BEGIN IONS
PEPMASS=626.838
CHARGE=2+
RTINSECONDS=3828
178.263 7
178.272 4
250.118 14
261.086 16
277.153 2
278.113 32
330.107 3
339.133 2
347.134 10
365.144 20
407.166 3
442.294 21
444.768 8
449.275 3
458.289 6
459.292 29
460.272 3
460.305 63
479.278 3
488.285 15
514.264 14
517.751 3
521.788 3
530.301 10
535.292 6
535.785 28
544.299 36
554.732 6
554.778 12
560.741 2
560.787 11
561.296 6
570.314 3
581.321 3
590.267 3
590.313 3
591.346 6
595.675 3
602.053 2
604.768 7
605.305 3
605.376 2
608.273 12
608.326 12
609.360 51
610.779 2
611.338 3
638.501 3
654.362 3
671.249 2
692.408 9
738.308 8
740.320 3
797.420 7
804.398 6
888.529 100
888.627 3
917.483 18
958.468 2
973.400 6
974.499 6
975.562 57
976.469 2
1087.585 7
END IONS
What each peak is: 449.28 y4; 605.38 y5; 692.41 y6; 888.53 y8; 444.77 y8^2; 975.56 y9; 488.29 y9^2; 278.11 b2; 365.14 b3; 804.40 b7; 917.48 b8; 974.50 b9; 1087.59 b10; 544.30 b10^2; 479.28 y9-H2O^2; 261.09 b2-NH3; 347.13 b3-H2O; 535.29 b10-H2O^2; 535.79 b10-NH3^2; 250.12 a2
Call: NYSPVSRIGLF (confidence 0.99)
Modifications: none
Monoisotopic mass: 1251.6612 Da
Share of listed intensity explained: 52%
Backbone bonds with an ion: 8 of 10
Protein's organism: Homo sapiens
Measured neutral mass: 1251.661 Da

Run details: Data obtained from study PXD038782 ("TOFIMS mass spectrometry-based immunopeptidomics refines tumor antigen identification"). Taxon: Homo sapiens. The sample: extract: HLA ligand immunoaffinity purification; method: Orbitrap Fusion Lumos DDA. There was no protease digestion in this experiment. Fragment ions were generated by CID.